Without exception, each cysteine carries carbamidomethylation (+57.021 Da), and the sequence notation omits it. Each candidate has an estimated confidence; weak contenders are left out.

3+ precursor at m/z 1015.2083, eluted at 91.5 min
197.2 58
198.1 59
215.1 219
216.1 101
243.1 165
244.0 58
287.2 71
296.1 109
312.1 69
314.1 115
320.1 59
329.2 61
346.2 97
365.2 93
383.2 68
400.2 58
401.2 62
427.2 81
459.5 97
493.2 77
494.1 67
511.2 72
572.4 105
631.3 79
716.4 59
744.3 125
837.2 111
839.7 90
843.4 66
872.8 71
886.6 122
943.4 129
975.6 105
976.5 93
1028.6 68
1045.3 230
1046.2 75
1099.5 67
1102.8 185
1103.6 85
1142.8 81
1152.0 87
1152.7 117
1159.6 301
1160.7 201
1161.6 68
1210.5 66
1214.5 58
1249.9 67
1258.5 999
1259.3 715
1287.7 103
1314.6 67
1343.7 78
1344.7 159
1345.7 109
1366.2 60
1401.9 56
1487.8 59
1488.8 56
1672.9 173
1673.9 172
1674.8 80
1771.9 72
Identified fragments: nothing assigned
Potential peptides: unidentified
Observed mass: 3042.603 Da

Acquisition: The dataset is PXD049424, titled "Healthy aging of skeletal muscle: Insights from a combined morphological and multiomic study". The sample was sourced from Homo sapiens. Experimental condition: material: skeletal muscle biopsy; clinical group: healthy (no neuromuscular disorder); extract: whole tissue protein lysate, tryptic digest. Proteolysis: trypsin. Fragmentation: HCD; instrument: Orbitrap Fusion Lumos. Fragment masses are of low resolution, good to about 0.5 m/z.